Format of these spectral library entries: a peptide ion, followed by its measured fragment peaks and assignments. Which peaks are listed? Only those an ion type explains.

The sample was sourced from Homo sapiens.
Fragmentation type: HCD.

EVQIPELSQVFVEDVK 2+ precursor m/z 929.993
101.072 = 37 imm(Q);
120.081 = 20 imm(F);
129.103 = 7 y1-H2O;
147.113 = 9 y1;
199.108 = 5 internal PE-CO;
201.124 = 19 a2;
211.108 = 20 b2-H2O;
214.156 = 14 internal QI-CO;
227.103 = 11 internal PE;
228.135 = 9 internal VQ;
229.119 = 14 b2;
242.151 = 8 internal QI;
246.181 = 5 y2;
339.167 = 54 b3-H2O;
357.177 = 98 b3;
470.265 = 10 b4;
490.254 = 5 y4;
555.275 = 5 internal PELSQ;
654.345 = 7 internal PELSQV;
695.367 = 18 y12(2+);
736.388 = 10 y6;
1050.549 = 10 y9;
1163.632 = 6 y10;
1389.729 = 100 y12;
1502.808 = 7 y13
Assignment confidence: 0.99

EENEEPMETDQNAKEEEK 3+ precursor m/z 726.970
102.055 = 15 a1;
129.102 = 12 y1-H2O;
147.112 = 6 y1;
201.105 = 13 internal PM-CO;
226.082 = 12 internal EN-H2O;
229.100 = 12 internal PM;
231.097 = 17 a2;
241.081 = 22 b2-H2O;
244.092 = 28 internal EN;
258.144 = 7 y2-H2O;
259.092 = 16 b2;
276.155 = 11 y2;
340.132 = 5 internal EPM-H2O;
355.124 = 32 b3-H2O;
356.112 = 8 b3-NH3;
358.143 = 12 internal EPM;
373.134 = 14 b3;
484.165 = 13 b4-H2O;
534.245 = 7 y4;
574.215 = 9 internal PMETD;
596.279 = 10 y10(2+);
651.796 = 7 y11-H2O(2+);
660.796 = 13 y11(2+);
662.333 = 5 y5;
765.840 = 12 y13-H2O(2+);
766.332 = 10 y13-NH3(2+);
774.845 = 100 y13(2+);
830.361 = 20 y14-H2O(2+);
975.474 = 6 y8;
1090.492 = 6 y9;
1191.537 = 11 y10;
1320.595 = 8 y11
Assignment confidence: 0.99